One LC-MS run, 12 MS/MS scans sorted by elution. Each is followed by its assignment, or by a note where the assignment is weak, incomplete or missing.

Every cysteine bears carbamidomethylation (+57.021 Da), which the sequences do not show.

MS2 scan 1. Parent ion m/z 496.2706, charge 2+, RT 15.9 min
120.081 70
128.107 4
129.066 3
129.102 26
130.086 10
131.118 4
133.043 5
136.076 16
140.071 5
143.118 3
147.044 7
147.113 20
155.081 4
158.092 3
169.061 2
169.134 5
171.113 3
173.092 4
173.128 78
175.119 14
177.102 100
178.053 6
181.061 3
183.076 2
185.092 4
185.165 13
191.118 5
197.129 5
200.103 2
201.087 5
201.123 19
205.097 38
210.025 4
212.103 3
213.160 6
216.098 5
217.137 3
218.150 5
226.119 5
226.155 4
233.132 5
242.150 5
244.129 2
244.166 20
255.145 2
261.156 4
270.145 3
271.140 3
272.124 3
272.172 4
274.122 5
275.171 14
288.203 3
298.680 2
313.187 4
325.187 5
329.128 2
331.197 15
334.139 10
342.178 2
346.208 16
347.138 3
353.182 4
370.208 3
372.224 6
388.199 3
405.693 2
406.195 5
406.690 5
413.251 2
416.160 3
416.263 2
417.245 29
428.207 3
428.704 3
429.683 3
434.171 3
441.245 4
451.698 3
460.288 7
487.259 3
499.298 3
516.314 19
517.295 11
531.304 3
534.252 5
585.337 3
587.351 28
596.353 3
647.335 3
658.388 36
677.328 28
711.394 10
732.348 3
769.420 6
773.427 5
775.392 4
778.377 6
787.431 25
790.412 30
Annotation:
| m/z | ion |
|---|---|
| 129.10 | y(1)-H2O |
| 130.09 | y(1)-NH3 |
| 133.04 | immonium C(cam) |
| 147.11 | y(1) |
| 173.13 | a(2) |
| 201.12 | b(2) |
| 226.16 | y(2)-H2O |
| 244.17 | y(2) |
| 313.19 | y(3)-H2O |
| 329.13 | int(CSV-H2O) |
| 331.20 | y(3) |
| 347.14 | int(CSV) |
| 434.17 | int(CSVS) |
| 487.26 | parent-NH3²⁺ |
| 517.30 | y(5) |
| 677.33 | y(6) |
| 790.41 | y(7) |
Assignment: SIICSVSPK with an M+1 precursor [99%]
Chemical formula: C42H75N11O14S
Monoisotopic mass: 989.5216 Da
Residues the ladder does not order: S1-I2, S5-V6

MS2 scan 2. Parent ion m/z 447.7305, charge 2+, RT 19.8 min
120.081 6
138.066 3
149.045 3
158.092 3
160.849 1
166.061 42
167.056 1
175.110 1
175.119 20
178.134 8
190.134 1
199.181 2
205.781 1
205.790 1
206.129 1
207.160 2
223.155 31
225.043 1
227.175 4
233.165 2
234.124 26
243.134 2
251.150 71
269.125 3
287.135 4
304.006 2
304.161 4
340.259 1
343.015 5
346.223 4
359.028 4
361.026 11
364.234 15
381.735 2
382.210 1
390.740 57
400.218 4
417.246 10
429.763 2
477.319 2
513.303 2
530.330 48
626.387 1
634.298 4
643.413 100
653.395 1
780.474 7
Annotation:
| m/z | ion |
|---|---|
| 120.08 | immonium F |
| 158.09 | y(1)-NH3 |
| 175.12 | y(1) |
| 233.17 | a(2) |
| 287.14 | y(2)-NH3 |
| 304.16 | y(2) |
| 400.22 | y(3)-NH3 |
| 417.25 | y(3) |
| 634.30 | y(5) |
Assignment: FICGLER [70%]

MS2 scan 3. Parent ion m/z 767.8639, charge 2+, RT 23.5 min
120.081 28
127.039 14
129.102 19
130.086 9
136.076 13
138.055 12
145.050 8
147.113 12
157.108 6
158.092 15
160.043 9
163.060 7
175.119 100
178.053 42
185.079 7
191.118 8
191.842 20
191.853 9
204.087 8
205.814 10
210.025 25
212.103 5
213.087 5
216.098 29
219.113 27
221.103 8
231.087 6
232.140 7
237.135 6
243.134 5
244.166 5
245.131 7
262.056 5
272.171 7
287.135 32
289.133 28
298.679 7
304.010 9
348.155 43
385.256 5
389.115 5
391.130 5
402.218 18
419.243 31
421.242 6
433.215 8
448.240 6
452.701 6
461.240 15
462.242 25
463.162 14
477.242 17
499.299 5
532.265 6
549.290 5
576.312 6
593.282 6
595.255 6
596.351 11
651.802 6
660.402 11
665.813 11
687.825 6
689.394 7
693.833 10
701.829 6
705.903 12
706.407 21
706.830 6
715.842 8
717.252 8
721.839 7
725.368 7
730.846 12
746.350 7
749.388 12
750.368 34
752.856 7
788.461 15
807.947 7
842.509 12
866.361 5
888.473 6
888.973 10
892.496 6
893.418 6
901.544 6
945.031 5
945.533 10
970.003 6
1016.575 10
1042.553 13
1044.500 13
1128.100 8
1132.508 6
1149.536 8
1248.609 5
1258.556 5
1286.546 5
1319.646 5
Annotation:
| m/z | ion |
|---|---|
| 129.10 | y(1)-H2O |
| 130.09 | y(1)-NH3 |
| 147.11 | y(1) |
| 216.10 | b(2) |
| 287.14 | b(3) |
| 448.24 | y(4) |
| 715.84 | y(14)-NH3²⁺ |
| 893.42 | y(9) |
| 1132.51 | y(11)-NH3 |
| 1149.54 | y(11) |
| 1248.61 | y(12) |
| 1319.65 | y(13) |
Assignment: SQAVQQDSATAAETK [70%]

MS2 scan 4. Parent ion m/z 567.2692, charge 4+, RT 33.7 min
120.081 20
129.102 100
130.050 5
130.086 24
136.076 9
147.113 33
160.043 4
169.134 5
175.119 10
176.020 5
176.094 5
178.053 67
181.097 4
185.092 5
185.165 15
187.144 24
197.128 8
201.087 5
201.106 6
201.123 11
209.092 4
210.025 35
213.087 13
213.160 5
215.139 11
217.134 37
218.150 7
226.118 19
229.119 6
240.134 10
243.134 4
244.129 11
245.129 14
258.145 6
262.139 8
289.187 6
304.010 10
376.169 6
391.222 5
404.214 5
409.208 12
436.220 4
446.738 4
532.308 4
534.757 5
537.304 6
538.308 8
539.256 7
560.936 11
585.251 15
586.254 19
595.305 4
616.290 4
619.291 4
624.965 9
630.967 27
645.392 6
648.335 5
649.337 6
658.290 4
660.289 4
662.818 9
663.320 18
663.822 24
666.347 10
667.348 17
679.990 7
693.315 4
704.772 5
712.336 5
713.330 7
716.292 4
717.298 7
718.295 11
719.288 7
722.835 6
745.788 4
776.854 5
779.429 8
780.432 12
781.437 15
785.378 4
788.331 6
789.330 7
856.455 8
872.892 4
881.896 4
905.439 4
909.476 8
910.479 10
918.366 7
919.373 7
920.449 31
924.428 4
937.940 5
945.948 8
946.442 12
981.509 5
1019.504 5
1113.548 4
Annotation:
| m/z | ion |
|---|---|
| 120.08 | immonium F |
| 129.10 | y(1)-H2O |
| 130.09 | y(1)-NH3 |
| 147.11 | y(1) |
| 201.11 | a(2) |
| 201.12 | y(2)-NH3 |
| 218.15 | y(2) |
| 258.15 | y(5)-NH3²⁺ |
| 289.19 | y(3) |
| 376.17 | b(3) |
| 404.21 | y(4) |
| 532.31 | y(5) |
| 630.97 | y(18)³⁺ |
| 645.39 | y(6) |
| 679.99 | y(19)³⁺ |
| 712.34 | y(20)³⁺ |
| 713.33 | y(14)-H2O²⁺ |
| 745.79 | b(14)-H2O²⁺ |
| 945.95 | y(18)²⁺ |
| 946.44 | y(18)²⁺ iso1 |
Assignment: MPFPVNHGASSEDTLLKDAAK plus a potassium ion in place of a proton (+37.956 Da), site not determined [40%]

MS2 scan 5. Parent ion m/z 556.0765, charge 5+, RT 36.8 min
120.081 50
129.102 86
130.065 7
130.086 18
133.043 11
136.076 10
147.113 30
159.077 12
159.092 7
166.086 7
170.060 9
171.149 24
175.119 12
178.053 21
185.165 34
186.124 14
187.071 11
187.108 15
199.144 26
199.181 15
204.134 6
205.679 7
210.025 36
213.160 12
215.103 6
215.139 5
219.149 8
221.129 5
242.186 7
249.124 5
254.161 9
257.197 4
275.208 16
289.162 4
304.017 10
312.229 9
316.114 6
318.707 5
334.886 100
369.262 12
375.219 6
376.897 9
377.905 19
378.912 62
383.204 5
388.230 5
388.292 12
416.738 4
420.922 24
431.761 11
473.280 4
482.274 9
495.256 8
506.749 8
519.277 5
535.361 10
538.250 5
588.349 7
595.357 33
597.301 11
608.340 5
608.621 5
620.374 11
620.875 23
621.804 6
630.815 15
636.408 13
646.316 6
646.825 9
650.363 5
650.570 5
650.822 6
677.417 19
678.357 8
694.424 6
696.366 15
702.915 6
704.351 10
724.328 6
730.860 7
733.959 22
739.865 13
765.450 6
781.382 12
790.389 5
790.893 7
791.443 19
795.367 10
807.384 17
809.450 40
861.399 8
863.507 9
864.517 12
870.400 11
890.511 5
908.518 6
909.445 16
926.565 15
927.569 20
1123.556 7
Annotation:
| m/z | ion |
|---|---|
| 120.08 | immonium F |
| 129.10 | y(1)-H2O |
| 130.09 | y(1)-NH3 |
| 133.04 | immonium C(cam) |
| 147.11 | y(1) |
| 185.17 | a(2) |
| 213.16 | b(2) |
| 257.20 | y(2)-H2O |
| 275.21 | y(2) |
| 318.71 | y(5)²⁺ |
| 369.26 | b(3) |
| 383.20 | int(RPE) |
| 388.29 | y(3) |
| 482.27 | int(VRPE) |
| 519.28 | b(9)-H2O²⁺ |
| 535.36 | y(4) |
| 595.36 | b(5) |
| 621.80 | y(10)-H2O²⁺ |
| 630.82 | y(10)²⁺ |
| 636.41 | y(5) |
| 694.42 | b(6) |
| 704.35 | y(11)²⁺ |
| 730.86 | y(12)-H2O²⁺ |
| 739.87 | y(12)²⁺ |
| 765.45 | y(6) |
| 781.38 | y(13)²⁺ |
| 791.44 | b(7)-H2O |
| 809.45 | b(7) |
| 861.40 | y(14)²⁺ |
| 890.51 | b(8)-H2O |
| 908.52 | b(8) |
| 1123.56 | y(9) |
Assignment: LVRPEVDVM(ox)CT(-h2o)AFHDNEETFLKK [65%]; or LVRPEVD(-h2o)VM(ox)CTAFHDNEETFLKK [20%]
The doubt is over which residue is modified.

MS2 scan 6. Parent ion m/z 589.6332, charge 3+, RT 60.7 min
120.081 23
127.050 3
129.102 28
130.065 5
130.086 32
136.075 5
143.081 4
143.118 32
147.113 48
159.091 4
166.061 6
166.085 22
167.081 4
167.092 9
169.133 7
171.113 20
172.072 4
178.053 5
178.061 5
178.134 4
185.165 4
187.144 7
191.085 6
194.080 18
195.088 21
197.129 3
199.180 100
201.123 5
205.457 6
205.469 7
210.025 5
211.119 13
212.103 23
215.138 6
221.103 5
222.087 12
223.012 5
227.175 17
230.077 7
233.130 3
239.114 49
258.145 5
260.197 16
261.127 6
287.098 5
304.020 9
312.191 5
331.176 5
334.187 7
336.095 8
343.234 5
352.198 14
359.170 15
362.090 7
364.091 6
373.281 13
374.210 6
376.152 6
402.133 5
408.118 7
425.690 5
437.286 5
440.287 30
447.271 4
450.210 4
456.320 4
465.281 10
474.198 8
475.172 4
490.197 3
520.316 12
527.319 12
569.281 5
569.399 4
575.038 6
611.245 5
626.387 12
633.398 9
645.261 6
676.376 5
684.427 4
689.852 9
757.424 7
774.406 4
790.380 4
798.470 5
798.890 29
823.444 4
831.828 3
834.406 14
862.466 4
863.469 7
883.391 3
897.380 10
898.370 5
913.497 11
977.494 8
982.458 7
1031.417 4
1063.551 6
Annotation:
| m/z | ion |
|---|---|
| 129.10 | y(1)-H2O |
| 130.09 | y(1)-NH3 |
| 143.12 | a(2) |
| 147.11 | y(1) |
| 171.11 | b(2) |
| 258.15 | b(3) |
| 343.23 | y(3) |
| 440.29 | y(4) |
| 527.32 | y(5) |
| 626.39 | y(6) |
| 689.85 | y(13)²⁺ |
| 757.42 | y(7) |
| 790.38 | y(15)-NH3²⁺ |
| 798.89 | y(15)²⁺ |
| 834.41 | y(16)²⁺ |
| 897.38 | b(9) |
Assignment: VASMDSIGNLMVSPPVK and a sodium ion in place of a proton (+21.982 Da), position not fixed by the fragments [90%]

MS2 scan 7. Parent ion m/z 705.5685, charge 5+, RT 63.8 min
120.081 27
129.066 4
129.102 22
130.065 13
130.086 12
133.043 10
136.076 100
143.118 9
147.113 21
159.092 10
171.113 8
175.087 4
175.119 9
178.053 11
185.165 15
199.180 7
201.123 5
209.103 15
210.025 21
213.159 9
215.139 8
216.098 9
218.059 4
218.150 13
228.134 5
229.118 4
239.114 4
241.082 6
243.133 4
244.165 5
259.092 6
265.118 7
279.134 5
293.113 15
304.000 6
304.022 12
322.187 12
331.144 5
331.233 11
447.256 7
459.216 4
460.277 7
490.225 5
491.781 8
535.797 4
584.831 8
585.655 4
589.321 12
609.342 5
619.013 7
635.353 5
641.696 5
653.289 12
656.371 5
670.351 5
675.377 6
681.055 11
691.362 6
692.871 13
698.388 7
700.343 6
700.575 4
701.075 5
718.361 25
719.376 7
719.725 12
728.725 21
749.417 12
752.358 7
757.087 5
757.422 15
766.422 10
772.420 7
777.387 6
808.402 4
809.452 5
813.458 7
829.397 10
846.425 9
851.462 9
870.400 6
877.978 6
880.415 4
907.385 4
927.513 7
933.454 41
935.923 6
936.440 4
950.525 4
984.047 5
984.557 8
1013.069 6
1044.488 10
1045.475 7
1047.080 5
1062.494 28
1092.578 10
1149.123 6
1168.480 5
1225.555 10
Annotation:
| m/z | ion |
|---|---|
| 129.10 | y(1)-H2O |
| 130.09 | y(1)-NH3 |
| 133.04 | immonium C(cam) |
| 136.08 | immonium Y |
| 143.12 | int(LG-CO) |
| 147.11 | y(1) |
| 171.11 | int(LG) |
| 185.17 | int(VL-CO) |
| 201.12 | y(2)-NH3 |
| 209.10 | b(2) |
| 213.16 | int(VL) |
| 215.14 | int(EL-CO) |
| 216.10 | int(SQ) |
| 218.06 | int(GC) |
| 218.15 | y(2) |
| 229.12 | int(DL) |
| 241.08 | int(EE-H2O) |
| 243.13 | int(EL) |
| 259.09 | int(EE) |
| 265.12 | int(YE-CO) |
| 293.11 | int(YE) |
| 322.19 | b(3) |
| 331.14 | int(LGC) |
| 331.23 | y(3) |
| 460.28 | y(4) |
| 491.78 | b(9)²⁺ |
| 584.83 | b(11)²⁺ |
| 585.66 | b(16)³⁺ |
| 589.32 | y(5) |
| 635.35 | b(12)²⁺ |
| 656.37 | b(18)³⁺ |
| 675.38 | b(19)³⁺ |
| 692.87 | b(13)²⁺ |
| 700.34 | y(6)-H2O |
| 718.36 | y(6) |
| 728.73 | b(20)³⁺ |
| 749.42 | b(14)²⁺ |
| 766.42 | b(21)³⁺ |
| 772.42 | b(7) |
| 813.46 | b(15)²⁺ |
| 829.40 | y(7)-NH3 |
| 846.43 | y(7) |
| 851.46 | b(8)-H2O |
| 877.98 | b(16)²⁺ |
| 927.51 | b(17)²⁺ |
| 933.45 | y(8) |
| 984.05 | b(18)²⁺ |
| 984.56 | b(18)²⁺ iso1 |
| 1044.49 | y(9)-H2O |
| 1045.48 | y(9)-NH3 |
| 1062.49 | y(9) |
| 1092.58 | b(20)²⁺ |
| 1149.12 | b(21)²⁺ |
| 1225.56 | y(10) |
Assignment: AHLHANKPLSVTDLKEVLGCLYESQEEELAK with an M+2 precursor [99%]
Chemical formula: C154H249N41O51S
Monoisotopic mass: 3520.7872 Da
Residues the ladder does not order: A1-H2, H4-K7, P8-L9, S10-V11

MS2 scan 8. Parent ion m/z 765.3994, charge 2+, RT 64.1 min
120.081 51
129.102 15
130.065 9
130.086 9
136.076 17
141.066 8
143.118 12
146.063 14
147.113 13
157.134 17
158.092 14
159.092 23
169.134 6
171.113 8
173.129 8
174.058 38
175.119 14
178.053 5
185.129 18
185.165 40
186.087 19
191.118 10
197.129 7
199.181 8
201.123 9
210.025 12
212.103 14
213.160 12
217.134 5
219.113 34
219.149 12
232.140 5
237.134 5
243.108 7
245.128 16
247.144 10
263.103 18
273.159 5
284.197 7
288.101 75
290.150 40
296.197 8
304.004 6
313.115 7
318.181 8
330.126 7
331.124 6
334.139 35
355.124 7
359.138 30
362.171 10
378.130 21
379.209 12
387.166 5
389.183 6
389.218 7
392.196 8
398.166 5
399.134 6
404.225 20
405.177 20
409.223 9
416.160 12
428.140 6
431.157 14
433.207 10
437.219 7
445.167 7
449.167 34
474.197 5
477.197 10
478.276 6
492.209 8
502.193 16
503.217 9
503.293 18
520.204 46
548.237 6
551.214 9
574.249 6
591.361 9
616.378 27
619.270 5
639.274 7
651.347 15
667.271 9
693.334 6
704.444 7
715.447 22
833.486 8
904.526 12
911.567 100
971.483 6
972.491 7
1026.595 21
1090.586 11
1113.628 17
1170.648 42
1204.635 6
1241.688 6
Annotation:
| m/z | ion |
|---|---|
| 120.08 | immonium F |
| 158.09 | y(1)-NH3 |
| 175.12 | y(1) |
| 201.12 | a(2) |
| 232.14 | y(2) |
| 379.21 | y(3) |
| 478.28 | y(4) |
| 591.36 | y(5) |
| 651.35 | y(12)²⁺ |
| 704.44 | y(6) |
| 833.49 | y(7) |
| 904.53 | y(8) |
| 1090.59 | y(10) |
| 1204.64 | y(11) |
Assignment: LDPNGEAEILVFGR [90%]
Chemical formula: C68H108N18O22
Monoisotopic mass: 1528.7886 Da
Residues the ladder does not order: L1-D2, G5-E6

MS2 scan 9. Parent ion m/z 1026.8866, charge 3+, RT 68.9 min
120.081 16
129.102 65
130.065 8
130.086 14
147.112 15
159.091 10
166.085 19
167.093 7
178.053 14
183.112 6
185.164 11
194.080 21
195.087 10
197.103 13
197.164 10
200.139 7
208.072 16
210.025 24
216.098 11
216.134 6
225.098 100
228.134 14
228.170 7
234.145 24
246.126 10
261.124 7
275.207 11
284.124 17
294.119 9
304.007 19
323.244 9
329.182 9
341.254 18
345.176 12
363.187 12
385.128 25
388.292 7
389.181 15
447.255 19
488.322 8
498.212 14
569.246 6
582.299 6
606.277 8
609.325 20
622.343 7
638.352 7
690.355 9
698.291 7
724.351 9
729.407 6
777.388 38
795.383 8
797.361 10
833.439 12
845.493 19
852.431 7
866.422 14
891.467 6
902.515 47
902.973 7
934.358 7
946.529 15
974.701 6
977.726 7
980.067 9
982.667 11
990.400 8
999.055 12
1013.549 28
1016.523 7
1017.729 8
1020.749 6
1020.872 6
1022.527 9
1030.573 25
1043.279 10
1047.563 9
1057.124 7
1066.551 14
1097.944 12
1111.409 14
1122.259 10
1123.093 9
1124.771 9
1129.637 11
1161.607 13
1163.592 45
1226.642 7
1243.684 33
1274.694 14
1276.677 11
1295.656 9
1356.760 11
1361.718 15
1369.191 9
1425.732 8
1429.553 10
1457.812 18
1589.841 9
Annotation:
| m/z | ion |
|---|---|
| 120.08 | immonium F |
| 129.10 | y(1)-H2O |
| 130.09 | y(1)-NH3 |
| 147.11 | y(1) |
| 228.17 | b(2) |
| 275.21 | y(2) |
| 323.24 | b(3)-H2O |
| 329.18 | int(ITN) |
| 341.25 | b(3) |
| 388.29 | y(3) |
| 488.32 | b(4) |
| 622.34 | y(11)²⁺ |
| 729.41 | y(13)²⁺ |
| 833.44 | b(7) |
| 845.49 | y(7) |
| 852.43 | b(15)-H2O²⁺ |
| 902.52 | y(8) |
| 946.53 | b(8) |
| 1013.55 | y(9)-NH3 |
| 1020.87 | parent-NH3³⁺ |
| 1030.57 | y(9) |
| 1047.56 | b(9) |
| 1066.55 | y(19)²⁺ |
| 1123.09 | y(20)²⁺ |
| 1129.64 | y(10) |
| 1161.61 | b(10) |
| 1226.64 | y(11)-NH3 |
| 1243.68 | y(11) |
| 1274.69 | b(11) |
| 1295.66 | y(23)²⁺ |
| 1356.76 | y(12) |
| 1361.72 | b(12) |
| 1369.19 | y(24)²⁺ |
| 1425.73 | y(25)²⁺ |
| 1457.81 | y(13) |
Assignment: KVIFSEEITNLSQMTLNVQGPSCILKK with an M+1 precursor [99%]
Chemical formula: C135H229N35O42S2
Monoisotopic mass: 3076.6301 Da
Residues the ladder does not order: K1-V2, S5-E7, Q13-M14, P21-I24

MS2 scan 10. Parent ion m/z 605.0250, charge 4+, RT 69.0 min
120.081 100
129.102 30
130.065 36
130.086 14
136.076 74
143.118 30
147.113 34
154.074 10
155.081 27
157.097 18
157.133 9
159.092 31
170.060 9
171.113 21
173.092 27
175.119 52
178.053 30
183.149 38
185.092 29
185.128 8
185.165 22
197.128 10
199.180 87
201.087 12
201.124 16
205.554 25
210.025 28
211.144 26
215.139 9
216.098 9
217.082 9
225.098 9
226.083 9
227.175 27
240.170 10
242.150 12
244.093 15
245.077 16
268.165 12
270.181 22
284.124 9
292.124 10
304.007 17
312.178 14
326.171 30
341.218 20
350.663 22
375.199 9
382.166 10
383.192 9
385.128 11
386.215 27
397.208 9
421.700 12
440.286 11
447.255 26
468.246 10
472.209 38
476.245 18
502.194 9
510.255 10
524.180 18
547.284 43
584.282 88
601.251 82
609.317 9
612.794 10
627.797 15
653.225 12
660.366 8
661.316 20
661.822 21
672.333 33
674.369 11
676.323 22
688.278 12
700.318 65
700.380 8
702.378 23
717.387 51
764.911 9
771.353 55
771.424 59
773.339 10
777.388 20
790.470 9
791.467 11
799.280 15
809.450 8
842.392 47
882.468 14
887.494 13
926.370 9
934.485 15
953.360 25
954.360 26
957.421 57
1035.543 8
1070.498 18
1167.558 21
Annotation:
| m/z | ion |
|---|---|
| 120.08 | immonium F |
| 175.12 | y(1) |
| 199.18 | a(2) |
| 201.09 | y(4)³⁺ |
| 227.18 | b(2) |
| 242.15 | int(AAV) |
| 268.17 | int(PGI) |
| 292.12 | y(4)-H2O²⁺ |
| 312.18 | y(2) |
| 326.17 | int(PLD) |
| 350.66 | y(5)²⁺ |
| 397.21 | int(PLDA) |
| 421.70 | y(7)²⁺ |
| 468.25 | int(PLDAA) |
| 472.21 | y(3) |
| 510.26 | int(PSPLD) |
| 584.28 | y(10)²⁺ |
| 601.25 | y(4) |
| 627.80 | y(11)²⁺ |
| 676.32 | y(12)²⁺ |
| 688.28 | y(18)³⁺ |
| 700.32 | y(5) |
| 771.35 | y(6) |
| 799.28 | b(6) |
| 842.39 | y(7) |
| 953.36 | b(8) |
| 954.36 | b(8) iso1 |
| 957.42 | y(8) |
| 1070.50 | y(9) |
| 1167.56 | y(10) |
Assignment: LLQDEFPGIPSPLDAAVECHR, carrying an iron(III) ion in place of three protons (+52.911 Da) at an undetermined site [90%]

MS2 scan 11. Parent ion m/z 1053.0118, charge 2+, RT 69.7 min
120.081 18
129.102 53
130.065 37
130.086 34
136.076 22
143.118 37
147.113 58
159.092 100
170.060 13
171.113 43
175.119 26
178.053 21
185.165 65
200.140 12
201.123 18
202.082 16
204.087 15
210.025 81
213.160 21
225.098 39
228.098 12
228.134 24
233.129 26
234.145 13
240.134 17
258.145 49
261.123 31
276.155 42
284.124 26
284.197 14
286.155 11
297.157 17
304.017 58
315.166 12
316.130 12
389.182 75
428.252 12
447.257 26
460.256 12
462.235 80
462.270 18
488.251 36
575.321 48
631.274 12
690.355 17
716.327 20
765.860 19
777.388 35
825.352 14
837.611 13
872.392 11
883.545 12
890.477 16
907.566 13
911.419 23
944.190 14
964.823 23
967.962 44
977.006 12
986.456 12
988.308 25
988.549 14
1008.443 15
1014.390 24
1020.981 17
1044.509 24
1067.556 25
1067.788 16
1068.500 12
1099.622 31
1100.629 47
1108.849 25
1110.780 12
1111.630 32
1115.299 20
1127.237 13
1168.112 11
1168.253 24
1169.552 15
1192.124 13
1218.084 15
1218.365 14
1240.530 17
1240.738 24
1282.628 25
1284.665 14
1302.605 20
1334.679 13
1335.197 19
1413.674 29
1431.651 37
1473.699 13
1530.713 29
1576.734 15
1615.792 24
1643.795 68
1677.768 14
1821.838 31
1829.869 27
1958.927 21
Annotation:
| m/z | ion |
|---|---|
| 129.10 | y(1)-H2O |
| 130.09 | y(1)-NH3 |
| 136.08 | immonium Y |
| 143.12 | a(2) |
| 147.11 | y(1) |
| 159.09 | immonium W |
| 171.11 | b(2) |
| 258.15 | y(2)-H2O |
| 276.16 | y(2) |
| 284.20 | b(3) |
| 428.25 | b(5) |
| 462.24 | y(3) |
| 575.32 | y(4) |
| 911.42 | y(15)²⁺ |
| 967.96 | y(16)²⁺ |
| 1044.51 | parent-NH3²⁺ |
| 1068.50 | y(8) |
| 1169.55 | y(9) |
| 1282.63 | y(10) |
| 1302.61 | b(12) |
| 1413.67 | y(11) |
| 1431.65 | b(13) |
| 1530.71 | b(14) |
| 1576.73 | y(12) |
| 1615.79 | a(15) |
| 1643.80 | b(15) |
| 1677.77 | y(13) |
| 1821.84 | y(15) |
| 1829.87 | b(16) |
| 1958.93 | b(17) |
Assignment: AVIGSTYMLTQDEVLWEK and a sodium ion in place of a proton (+21.982 Da), position not fixed by the fragments [90%]

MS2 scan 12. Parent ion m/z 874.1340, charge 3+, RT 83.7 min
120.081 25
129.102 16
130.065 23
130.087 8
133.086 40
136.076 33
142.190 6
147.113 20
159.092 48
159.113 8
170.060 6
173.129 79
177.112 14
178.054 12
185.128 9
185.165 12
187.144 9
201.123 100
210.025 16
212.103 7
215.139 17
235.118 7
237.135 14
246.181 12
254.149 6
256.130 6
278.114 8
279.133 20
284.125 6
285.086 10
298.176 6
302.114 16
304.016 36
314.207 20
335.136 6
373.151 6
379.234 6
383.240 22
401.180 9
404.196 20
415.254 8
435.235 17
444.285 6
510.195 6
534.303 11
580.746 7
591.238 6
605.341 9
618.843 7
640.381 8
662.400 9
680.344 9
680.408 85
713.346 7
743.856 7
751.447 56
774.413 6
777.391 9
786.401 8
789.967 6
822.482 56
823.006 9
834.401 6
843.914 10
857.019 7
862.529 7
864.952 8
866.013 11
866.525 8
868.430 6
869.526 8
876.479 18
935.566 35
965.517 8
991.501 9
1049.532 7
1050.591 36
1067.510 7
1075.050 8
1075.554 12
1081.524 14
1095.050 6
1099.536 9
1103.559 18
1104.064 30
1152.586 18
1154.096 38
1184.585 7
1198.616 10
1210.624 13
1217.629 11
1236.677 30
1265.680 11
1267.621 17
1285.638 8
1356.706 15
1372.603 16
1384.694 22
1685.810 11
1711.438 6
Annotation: -
Assignment: no reliable match

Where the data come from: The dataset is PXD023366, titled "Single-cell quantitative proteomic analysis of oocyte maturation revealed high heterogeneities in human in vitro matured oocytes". Material from Homo sapiens was analysed. Sample conditions: material: oocyte (single cell); time: metaphase II; treatment: in vivo maturation. Protein cleavage by trypsin. The spectra come from Q Exactive HF, and fragmentation was by HCD.